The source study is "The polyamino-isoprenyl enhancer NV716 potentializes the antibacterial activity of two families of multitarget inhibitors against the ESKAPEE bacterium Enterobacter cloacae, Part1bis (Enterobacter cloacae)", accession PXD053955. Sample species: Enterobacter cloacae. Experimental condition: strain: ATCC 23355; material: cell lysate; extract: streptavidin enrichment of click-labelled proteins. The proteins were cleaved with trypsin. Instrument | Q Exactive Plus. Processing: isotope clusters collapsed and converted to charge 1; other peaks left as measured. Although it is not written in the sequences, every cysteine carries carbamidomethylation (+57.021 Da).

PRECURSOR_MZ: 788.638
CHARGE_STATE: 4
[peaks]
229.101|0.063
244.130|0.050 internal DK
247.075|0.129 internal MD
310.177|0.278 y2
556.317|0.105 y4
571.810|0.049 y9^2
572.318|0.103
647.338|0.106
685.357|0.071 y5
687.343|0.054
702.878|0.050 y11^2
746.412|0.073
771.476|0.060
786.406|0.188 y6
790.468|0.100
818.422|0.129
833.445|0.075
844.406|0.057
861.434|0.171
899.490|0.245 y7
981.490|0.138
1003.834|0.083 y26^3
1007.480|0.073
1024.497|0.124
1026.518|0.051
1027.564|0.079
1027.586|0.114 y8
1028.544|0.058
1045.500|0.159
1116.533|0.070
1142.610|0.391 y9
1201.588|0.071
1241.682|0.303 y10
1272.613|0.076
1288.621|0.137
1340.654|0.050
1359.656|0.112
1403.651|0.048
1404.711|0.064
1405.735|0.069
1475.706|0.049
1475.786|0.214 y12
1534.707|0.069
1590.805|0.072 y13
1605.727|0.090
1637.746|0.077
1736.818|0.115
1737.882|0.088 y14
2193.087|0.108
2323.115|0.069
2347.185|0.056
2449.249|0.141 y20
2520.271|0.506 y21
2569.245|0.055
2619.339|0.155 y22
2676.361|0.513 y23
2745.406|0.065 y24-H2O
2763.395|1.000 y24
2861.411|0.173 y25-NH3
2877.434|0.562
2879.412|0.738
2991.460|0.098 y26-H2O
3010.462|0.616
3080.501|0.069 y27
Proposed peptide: AAMDSGVATRPIEDFDAYVDKLTEFVYK
Confidence: firm, 99%
Not ruled out: none
Elemental formula: C142H215N33O46S
Explained intensity: 51%
Neutral mass: 3150.523 Da